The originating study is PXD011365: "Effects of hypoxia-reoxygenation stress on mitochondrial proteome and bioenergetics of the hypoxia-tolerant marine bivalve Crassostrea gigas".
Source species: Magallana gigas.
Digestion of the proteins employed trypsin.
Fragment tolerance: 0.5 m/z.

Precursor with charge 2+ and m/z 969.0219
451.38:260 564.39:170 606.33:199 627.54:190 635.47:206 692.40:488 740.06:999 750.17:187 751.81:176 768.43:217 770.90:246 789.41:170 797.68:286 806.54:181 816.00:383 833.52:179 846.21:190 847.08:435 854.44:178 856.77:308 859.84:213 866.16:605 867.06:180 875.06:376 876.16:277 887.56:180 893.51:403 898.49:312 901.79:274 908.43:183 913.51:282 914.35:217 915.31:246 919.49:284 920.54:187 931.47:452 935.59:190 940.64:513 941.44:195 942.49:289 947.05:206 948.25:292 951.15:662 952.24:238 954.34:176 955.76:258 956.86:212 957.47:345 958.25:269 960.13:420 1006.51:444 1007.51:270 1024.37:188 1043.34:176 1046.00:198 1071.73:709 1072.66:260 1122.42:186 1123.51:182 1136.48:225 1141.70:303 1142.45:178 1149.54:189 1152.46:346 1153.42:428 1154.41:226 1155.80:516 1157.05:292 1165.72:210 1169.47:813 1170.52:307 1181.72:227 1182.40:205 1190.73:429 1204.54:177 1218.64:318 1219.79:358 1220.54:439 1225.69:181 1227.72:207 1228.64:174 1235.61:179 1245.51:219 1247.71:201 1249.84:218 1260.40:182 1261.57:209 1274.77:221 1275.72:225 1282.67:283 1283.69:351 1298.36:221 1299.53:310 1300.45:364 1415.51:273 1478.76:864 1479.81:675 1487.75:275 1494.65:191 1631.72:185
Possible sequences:
#1 DETLPVLYSNLGALYLR (confidence 0.99)
Monoisotopic mass: 1936.0306 Da | Explained intensity: 28% | Backbone bonds with an ion: 9 of 16 | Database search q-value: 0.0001 | Measured neutral mass: 1936.029 Da | Residues whose order the peaks leave open: D1-E2, T3-L4, P5-V6, N10-L11, L14-R17
Fragment assignments: 564.39 (y(4)), 635.47 (y(5)), 692.40 (y(6)), 919.49 (y(8)), 1006.51 (y(9)), 1169.47 (y(10)), 1282.67 (y(11)), 1478.76 (y(13)), 740.06 (y(13)^2), 847.08 (y(15)^2), 768.43 (b(7)), 931.47 (b(8)), 1245.51 (b(11)), 913.51 (b(8)-H2O), 1631.72 (b(15)-H2O), 960.13 (precursor-H2O^2), 920.54 (y(8) iso1), 1007.51 (y(9) iso1), 1170.52 (y(10) iso1), 1479.81 (y(13) iso1)